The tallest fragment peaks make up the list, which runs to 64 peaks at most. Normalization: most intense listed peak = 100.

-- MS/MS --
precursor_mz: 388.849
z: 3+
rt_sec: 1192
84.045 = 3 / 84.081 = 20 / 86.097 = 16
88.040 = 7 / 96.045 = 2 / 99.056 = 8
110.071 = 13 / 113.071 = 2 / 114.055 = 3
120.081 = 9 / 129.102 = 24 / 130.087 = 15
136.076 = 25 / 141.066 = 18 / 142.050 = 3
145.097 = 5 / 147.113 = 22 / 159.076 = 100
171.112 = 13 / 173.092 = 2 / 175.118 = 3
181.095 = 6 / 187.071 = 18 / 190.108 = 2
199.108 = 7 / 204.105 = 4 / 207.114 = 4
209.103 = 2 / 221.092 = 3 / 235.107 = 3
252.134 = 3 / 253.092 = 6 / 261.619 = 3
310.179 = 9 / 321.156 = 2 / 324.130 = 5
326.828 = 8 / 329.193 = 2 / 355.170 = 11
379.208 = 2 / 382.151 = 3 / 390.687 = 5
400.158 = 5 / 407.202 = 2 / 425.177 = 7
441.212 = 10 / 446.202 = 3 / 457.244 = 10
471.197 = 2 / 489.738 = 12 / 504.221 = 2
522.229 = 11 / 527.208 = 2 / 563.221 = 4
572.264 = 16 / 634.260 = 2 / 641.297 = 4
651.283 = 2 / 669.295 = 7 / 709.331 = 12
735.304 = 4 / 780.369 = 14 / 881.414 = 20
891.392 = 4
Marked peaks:
147.11 y(1)+
310.18 y(2)+
457.24 y(3)+
709.33 y(5)+
355.17 y(5)++
780.37 y(6)+
390.69 y(6)++
881.41 y(7)+
441.21 y(7)++
489.74 y(8)++
326.83 y(8)+++
187.07 b(2)+
129.10 y(1)-H2O+
130.09 y(1)-NH3+
88.04 a(1)+
159.08 a(2)+
145.10 int(TA-CO)
171.11 int(PT-CO)
173.09 int(TA)
181.10 int(PT-H2O)
199.11 int(PT)
209.10 int(AH)
253.09 int(HD)
324.13 int(AHD)
407.20 int(PTAH)
425.18 int(TAHD)
471.20 int(AHDF)
522.23 int(PTAHD)
563.22 int(HDFY)
669.30 int(PTAHDF)
84.08 immonium K-NH3
110.07 immonium H
120.08 immonium F
136.08 immonium Y
Sequence: DAPTAHDFYK (prob. 99%)
Mods: none
Elemental formula: C53H73N13O17
Backbone bonds with an ion: 7 of 9
Source protein: Myosin-1 (SMACR_05008, A0A8S8ZZM2)
Position in protein: 941-950
Taxon: Sordaria macrospora
Order not shown by the fragments: D1-A2, H6-D7

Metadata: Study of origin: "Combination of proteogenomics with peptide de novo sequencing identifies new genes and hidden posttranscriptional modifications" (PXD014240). Sample source (organism): Sordaria macrospora. The sample: strain: R19027 (wild type); genotype: wild type; genome: PRJNA391581; material: mycelium; time: 7 days; medium: BMM liquid medium; method: trypsin digestion, pH 8. Protease used: trypsin.